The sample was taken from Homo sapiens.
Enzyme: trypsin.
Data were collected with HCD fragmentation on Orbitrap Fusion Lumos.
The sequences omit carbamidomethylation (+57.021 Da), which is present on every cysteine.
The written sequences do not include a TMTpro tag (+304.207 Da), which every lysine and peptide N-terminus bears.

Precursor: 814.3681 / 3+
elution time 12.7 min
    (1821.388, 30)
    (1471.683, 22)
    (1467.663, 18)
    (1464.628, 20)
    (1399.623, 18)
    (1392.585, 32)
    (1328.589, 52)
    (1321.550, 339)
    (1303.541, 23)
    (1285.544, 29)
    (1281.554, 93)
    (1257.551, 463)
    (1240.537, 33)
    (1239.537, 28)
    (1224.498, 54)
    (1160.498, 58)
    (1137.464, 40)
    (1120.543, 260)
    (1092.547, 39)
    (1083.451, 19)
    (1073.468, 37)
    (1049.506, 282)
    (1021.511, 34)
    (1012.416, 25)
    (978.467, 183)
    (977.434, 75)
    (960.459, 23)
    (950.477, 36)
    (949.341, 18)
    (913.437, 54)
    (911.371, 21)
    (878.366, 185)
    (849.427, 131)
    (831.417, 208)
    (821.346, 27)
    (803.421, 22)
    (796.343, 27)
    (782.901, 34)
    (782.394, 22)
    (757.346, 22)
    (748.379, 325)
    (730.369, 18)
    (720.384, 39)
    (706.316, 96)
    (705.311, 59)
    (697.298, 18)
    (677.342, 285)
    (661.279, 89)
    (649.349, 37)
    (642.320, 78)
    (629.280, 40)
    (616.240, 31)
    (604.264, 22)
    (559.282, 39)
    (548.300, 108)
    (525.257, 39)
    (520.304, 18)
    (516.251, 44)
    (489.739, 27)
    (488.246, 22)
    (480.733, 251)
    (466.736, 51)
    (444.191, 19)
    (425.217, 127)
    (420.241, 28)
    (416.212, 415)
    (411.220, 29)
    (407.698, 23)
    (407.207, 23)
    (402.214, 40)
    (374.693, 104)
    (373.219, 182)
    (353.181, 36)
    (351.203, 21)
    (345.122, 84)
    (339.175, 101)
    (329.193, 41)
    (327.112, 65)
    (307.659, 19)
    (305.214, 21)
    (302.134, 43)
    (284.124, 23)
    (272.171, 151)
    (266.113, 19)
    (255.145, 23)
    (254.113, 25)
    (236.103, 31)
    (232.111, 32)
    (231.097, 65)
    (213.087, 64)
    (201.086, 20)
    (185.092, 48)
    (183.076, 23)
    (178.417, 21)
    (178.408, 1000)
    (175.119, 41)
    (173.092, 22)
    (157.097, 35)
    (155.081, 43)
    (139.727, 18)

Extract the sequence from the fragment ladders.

Charge 3+ and m/z 814.3681 put the neutral mass of the precursor at 2440.082 Da.

The y-ion series, read from the C-terminus, with a start of 19.018 (water plus a proton):
y1 175.119: +156.101 = R
y2 272.171: +97.052 = P
y3 373.219: +101.048 = T
y4 488.246: +115.027 = D
y5 559.282: +71.036 = A
y6 706.316: +147.034 = M(+15.99)
y7 821.346: +115.030 = D
y8 878.366: +57.020 = G
y9 977.434: +99.068 = V
y10 1137.464: +160.030 = C(+57.02)
y11 1224.498: +87.034 = S
y12 1321.550: +97.052 = P
y13 1392.585: +71.035 = A
MH+ exceeds the last y ion by 1048.50, corresponding to unidentified residues

The b-ion series, read from the N-terminus, with a start of 1.007 (one proton):
b1 420.241: +419.234 = a gap consistent with D, after taking off the terminal +304.21
b2 548.300: +128.059 = Q
b3 677.342: +129.042 = E
b4 748.379: +71.037 = A
b5 849.427: +101.048 = T
b6 978.467: +129.040 = E
b7 1049.506: +71.039 = A
b8 1120.543: +71.037 = A

Sequence with mass gaps: [419.234]QEATEAAPSCVGDM(+15.99)ADTPR.

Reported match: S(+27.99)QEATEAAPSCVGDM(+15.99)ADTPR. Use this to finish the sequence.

419.234: (+304.21)-S(+27.99), 419.234 by calculation
The peptide's calculated mass is 2440.081 Da.

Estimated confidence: probable
Peaks accounted for: int AT-H2O at 155.08 | int VG at 157.10 | int AT at 173.09 | y1 at 175.12 | int EA-H2O at 183.08 | int PS at 185.09 | int EA at 201.09 | int TE-H2O at 213.09 | int TE at 231.10 | y2-NH3 at 255.15 | y2 at 272.17 | int EAT-H2O at 284.12 | int EAT at 302.13 | cleaved tag at 305.21 | int PSC-H2O at 327.11 | int PSC at 345.12 | y3 at 373.22 | b1 at 420.24 | int PSCV at 444.19 | y4 at 488.25 | a2 at 520.30 | b2 at 548.30 | y5 at 559.28 | int PSCVGD at 616.24 | y12-CH4SO^2 at 629.28 | y6-CH4SO at 642.32 | a3 at 649.35 | y12^2 at 661.28 | b3 at 677.34 | y6 at 706.32 | a4 at 720.38 | b4-H2O at 730.37 | b4 at 748.38 | y7-CH4SO at 757.35 | y7 at 821.35 | b5-H2O at 831.42 | b5 at 849.43 | y8 at 878.37 | y9-CH4SO at 913.44 | a6 at 950.48 | b6-H2O at 960.46 | y9 at 977.43 | b6 at 978.47 | a7 at 1021.51 | b7 at 1049.51 | y10-CH4SO at 1073.47 | a8 at 1092.55 | b8 at 1120.54 | y10 at 1137.46 | y11-CH4SO at 1160.50 | y11 at 1224.50 | y12-CH4SO at 1257.55 | y12-H2O at 1303.54 | y12 at 1321.55 | y13-CH4SO at 1328.59 | y13 at 1392.59 | y14-CH4SO at 1399.62